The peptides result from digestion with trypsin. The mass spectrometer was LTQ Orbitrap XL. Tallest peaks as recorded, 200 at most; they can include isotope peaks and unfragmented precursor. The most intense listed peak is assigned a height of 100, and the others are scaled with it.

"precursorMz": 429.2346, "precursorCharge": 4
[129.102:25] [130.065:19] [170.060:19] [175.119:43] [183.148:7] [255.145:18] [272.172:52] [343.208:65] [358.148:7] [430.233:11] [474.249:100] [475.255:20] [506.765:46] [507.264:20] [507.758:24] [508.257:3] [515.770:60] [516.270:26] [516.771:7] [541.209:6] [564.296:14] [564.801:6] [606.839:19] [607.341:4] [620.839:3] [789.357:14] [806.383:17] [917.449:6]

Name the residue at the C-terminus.
R, arginine.

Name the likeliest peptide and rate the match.
* ERC(cam)ETLKLPLMAPR (very strong, 99%)

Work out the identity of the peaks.
y4 (474.249), y3 (343.208), b8(2+) (515.770), y2 (272.172), b8-18(2+) (506.765), y1 (175.119), b8(2+) iso1 (516.270), y4 iso1 (475.255), b8-18(2+) iso1 (507.264), y2-17 (255.145), b9(2+) (564.296), b6 (789.357), b8(2+) iso2 (516.771), b9(2+) iso1 (564.801), b7 (917.449), b10(2+) (620.839)